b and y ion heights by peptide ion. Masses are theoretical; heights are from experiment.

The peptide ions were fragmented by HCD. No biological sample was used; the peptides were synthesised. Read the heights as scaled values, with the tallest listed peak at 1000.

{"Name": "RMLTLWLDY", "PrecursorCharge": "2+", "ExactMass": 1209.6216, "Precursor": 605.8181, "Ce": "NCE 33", "msms": [[182.081, 555, "y1"], [297.108, 474, "y2"], [401.226, 98, "b6++"], [410.192, 25, "y3"], [502.281, 111, "b4"], [615.365, 715, "b5"], [801.444, 1000, "b6"], [914.528, 646, "b7"], [1029.555, 560, "b8"]]}

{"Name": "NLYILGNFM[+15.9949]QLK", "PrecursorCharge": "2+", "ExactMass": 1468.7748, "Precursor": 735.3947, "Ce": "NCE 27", "msms": [[147.113, 46, "y1"], [228.134, 395, "b2"], [260.197, 24, "y2"], [388.255, 42, "y3"], [391.198, 1000, "b3"], [398.705, 5, "y6++"], [483.758, 49, "y8++"], [504.282, 284, "b4"], [535.291, 65, "y4"], [540.299, 11, "y9++"], [617.366, 56, "b5"], [621.831, 48, "y10++"], [674.387, 12, "b6"], [682.359, 68, "y5"], [788.430, 7, "b7"], [796.402, 115, "y6"], [853.424, 863, "y7"], [935.499, 9, "b8"], [966.508, 857, "y8"], [1079.592, 503, "y9"], [1210.593, 5, "b10"], [1242.655, 351, "y10"], [1323.677, 7, "b11"]]}

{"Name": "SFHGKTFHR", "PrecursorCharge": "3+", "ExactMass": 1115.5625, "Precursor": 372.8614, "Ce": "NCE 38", "msms": [[156.593, 76, "y2++"], [175.119, 1000, "y1"], [312.178, 211, "y2"], [441.738, 36, "y7++"], [459.246, 176, "y3"], [560.294, 254, "y4"], [688.389, 69, "y5"], [745.410, 279, "y6"]]}

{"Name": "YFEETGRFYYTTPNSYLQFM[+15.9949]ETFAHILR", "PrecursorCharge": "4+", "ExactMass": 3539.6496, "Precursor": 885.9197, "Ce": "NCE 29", "msms": [[175.119, 360, "y1"], [288.203, 275, "y2"], [311.139, 661, "b2"], [401.287, 239, "y3"], [440.182, 180, "b3"], [538.346, 336, "y4"], [567.292, 182, "y9++"], [609.383, 302, "y5"], [629.314, 86, "y15+++"], [640.826, 127, "y10++"], [661.665, 701, "y16+++"], [695.347, 133, "y17+++"], [704.856, 120, "y11++"], [756.452, 238, "y6"], [761.398, 310, "y12++"], [842.929, 135, "y13++"], [857.499, 275, "y7"], [883.394, 154, "b7"], [943.467, 123, "y15++"], [986.542, 278, "y8"], [991.993, 1000, "y16++"], [1030.463, 180, "b8"], [1042.517, 171, "y17++"], [1047.464, 180, "b25+++"], [1133.577, 203, "y9"], [1193.526, 277, "b9"], [1280.646, 314, "y10"], [1408.704, 193, "y11"], [1558.685, 201, "b12"]]}

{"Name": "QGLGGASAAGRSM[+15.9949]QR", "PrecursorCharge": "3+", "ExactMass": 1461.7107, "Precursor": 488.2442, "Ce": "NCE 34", "msms": [[175.119, 74, "y1"], [186.087, 129, "b2"], [269.126, 20, "y4++"], [299.171, 77, "b3"], [303.178, 21, "y2"], [347.177, 3, "y5++"], [356.193, 4, "b4"], [375.687, 18, "y6++"], [411.206, 55, "y7++"], [446.725, 100, "y8++"], [450.213, 8, "y3"], [463.744, 4, "b11++"], [484.251, 34, "b6"], [490.241, 281, "y9++"], [525.759, 178, "y10++"], [537.245, 37, "y4"], [554.270, 411, "y11++"], [582.781, 1000, "y12++"], [639.323, 192, "y13++"], [644.807, 8, "b14++"], [667.833, 141, "y14++"]]}

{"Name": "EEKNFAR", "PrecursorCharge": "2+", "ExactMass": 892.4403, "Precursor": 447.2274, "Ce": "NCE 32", "msms": [[175.119, 607, "y1"], [246.156, 359, "y2"], [318.185, 193, "y5++"], [393.224, 622, "y3"], [507.267, 1000, "y4"], [635.362, 442, "y5"]]}

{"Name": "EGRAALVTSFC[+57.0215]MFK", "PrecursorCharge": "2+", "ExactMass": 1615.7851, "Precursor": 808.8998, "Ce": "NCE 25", "msms": [[147.113, 779, "y1"], [294.181, 712, "y2"], [425.222, 223, "y3"], [585.252, 471, "y4"], [596.793, 648, "b11++"], [598.331, 265, "b6"], [662.313, 215, "b12++"], [697.399, 499, "b7"], [744.379, 1000, "y13++"], [798.447, 338, "b8"], [819.353, 263, "y6"], [885.479, 262, "b9"], [920.400, 397, "y7"], [1032.547, 304, "b10"], [1132.553, 277, "y9"], [1192.578, 447, "b11"], [1203.590, 346, "y10"], [1274.627, 320, "y11"], [1323.618, 973, "b12"], [1470.687, 844, "b13"]]}

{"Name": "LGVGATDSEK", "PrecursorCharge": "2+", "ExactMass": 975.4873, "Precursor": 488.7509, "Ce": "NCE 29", "msms": [[147.113, 33, "y1"], [171.113, 197, "b2"], [270.181, 49, "b3"], [276.155, 22, "y2"], [327.203, 7, "b4"], [363.187, 81, "y3"], [398.240, 5, "b5"], [403.698, 89, "y8++"], [478.214, 50, "y4"], [579.262, 154, "y5"], [650.299, 143, "y6"], [707.321, 1000, "y7"], [806.389, 221, "y8"], [863.411, 586, "y9"]]}

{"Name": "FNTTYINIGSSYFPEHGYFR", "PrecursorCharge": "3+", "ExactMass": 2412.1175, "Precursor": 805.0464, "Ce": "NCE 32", "msms": [[175.119, 65, "y1"], [262.119, 347, "b2"], [322.187, 27, "y2"], [340.169, 57, "y5++"], [363.166, 61, "b3"], [453.217, 181, "y7++"], [464.214, 19, "b4"], [485.251, 24, "y3"], [526.751, 94, "y8++"], [542.272, 176, "y4"], [651.799, 19, "y10++"], [679.331, 243, "y5"], [695.315, 49, "y11++"], [723.826, 144, "y12++"], [740.361, 21, "b6"], [780.367, 89, "y13++"], [808.374, 83, "y6"], [837.389, 133, "y14++"], [893.931, 67, "y15++"], [905.426, 1000, "y7"], [1052.495, 282, "y8"], [1076.510, 21, "y18++"], [1215.558, 130, "y9"], [1302.590, 141, "y10"], [1389.622, 134, "y11"], [1446.644, 371, "y12"], [1559.728, 47, "y13"], [1673.771, 67, "y14"]]}

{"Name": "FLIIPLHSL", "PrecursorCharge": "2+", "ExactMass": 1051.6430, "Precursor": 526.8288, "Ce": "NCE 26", "msms": [[110.071, 12, "imm H"], [132.102, 40, "y1"], [219.134, 28, "y2"], [261.160, 738, "b2"], [283.668, 37, "y5++"], [340.211, 28, "y6++"], [356.193, 147, "y3"], [374.244, 367, "b3"], [396.753, 23, "y7++"], [487.328, 54, "b4"], [566.330, 1000, "y5"], [679.414, 502, "y6"], [792.498, 741, "y7"], [905.582, 69, "y8"]]}

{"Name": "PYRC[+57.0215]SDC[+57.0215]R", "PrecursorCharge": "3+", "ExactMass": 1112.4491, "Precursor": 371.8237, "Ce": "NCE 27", "msms": [[175.119, 28, "y1"], [335.150, 394, "y2"], [390.161, 28, "b6++"], [427.174, 148, "y6++"], [450.177, 25, "y3"], [508.705, 1000, "y7++"], [697.239, 57, "y5"]]}

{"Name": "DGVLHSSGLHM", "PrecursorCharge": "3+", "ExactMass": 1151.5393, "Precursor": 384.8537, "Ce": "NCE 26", "msms": [[150.058, 82, "y1"], [173.056, 104, "b2"], [229.115, 20, "y4++"], [272.124, 48, "b3"], [287.117, 175, "y2"], [384.677, 667, "y7++"], [400.201, 25, "y3"], [441.219, 1000, "y8++"], [457.223, 117, "y4"], [490.753, 226, "y9++"], [519.263, 274, "y10++"], [544.255, 73, "y5"], [631.287, 354, "y6"], [768.346, 54, "y7"]]}

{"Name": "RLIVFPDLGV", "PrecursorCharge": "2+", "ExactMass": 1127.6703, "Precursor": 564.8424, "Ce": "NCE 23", "msms": [[118.086, 116, "y1"], [175.108, 536, "y2"], [270.192, 9, "b2"], [288.192, 138, "y3"], [315.210, 8, "b5++"], [363.737, 28, "b6++"], [383.277, 62, "b3"], [403.219, 7, "y4"], [421.250, 158, "b7++"], [477.792, 177, "b8++"], [482.345, 318, "b4"], [500.271, 471, "y5"], [506.303, 310, "b9++"], [629.413, 841, "b5"], [647.340, 218, "y6"], [726.466, 7, "b6"], [746.408, 16, "y7"], [841.493, 1000, "b7"], [859.492, 3, "y8"], [954.577, 728, "b8"], [1011.599, 317, "b9"]]}